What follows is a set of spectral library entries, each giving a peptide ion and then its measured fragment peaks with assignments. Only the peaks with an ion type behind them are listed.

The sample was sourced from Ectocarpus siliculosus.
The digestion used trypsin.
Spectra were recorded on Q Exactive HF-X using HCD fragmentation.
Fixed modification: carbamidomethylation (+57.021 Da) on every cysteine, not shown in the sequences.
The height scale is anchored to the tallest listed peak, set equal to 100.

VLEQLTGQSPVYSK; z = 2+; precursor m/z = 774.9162
129.1026,9 "y1-H2O" / 130.0869,5 "y1-NH3" / 136.0760,4 "imm Y" / 147.1134,12 "y1" / 185.1652,74 "a2" /
197.1288,8 "int PV" / 213.1602,63 "b2" / 214.1556,10 "int QL-CO" / 215.1389,8 "int LT" / 216.1343,6 "y2-H2O" /
234.1454,32 "y2" / 240.0983,27 "int EQ-H2O" / 242.1504,9 "int QL" / 243.1344,15 "int LE" / 258.1087,30 "int EQ" /
284.1613,5 "int SPV" / 342.2025,20 "b3" / 353.1808,9 "int LEQ-H2O" / 360.1928,4 "int PVY" / 371.1930,31 "int LEQ" /
374.1700,5 "int TGQS" / 397.2083,35 "y3" / 447.2233,6 "int SPVY" / 452.2511,4 "b4-H2O" / 470.2621,21 "b4" /
484.2799,7 "int LEQL" / 555.3494,7 "a5" / 583.3459,8 "b5" / 593.3307,60 "y5" / 595.3150,12 "y11-H2O²⁺" /
680.3622,37 "y6" / 791.3907,4 "y7-NH3" / 808.4164,8 "y7" / 848.4158,4 "y8-NH3" / 865.4419,63 "y8" /
948.4758,4 "y9-H2O" / 949.4719,6 "y9-NH3" / 966.4895,100 "y9" / 1061.5717,4 "y10-H2O" / 1079.5742,46 "y10" /
1189.6134,4 "y11-H2O" / 1190.6167,13 "y11-NH3" / 1207.6342,15 "y11" / 1336.6783,19 "y12"
Chance of being right: 99%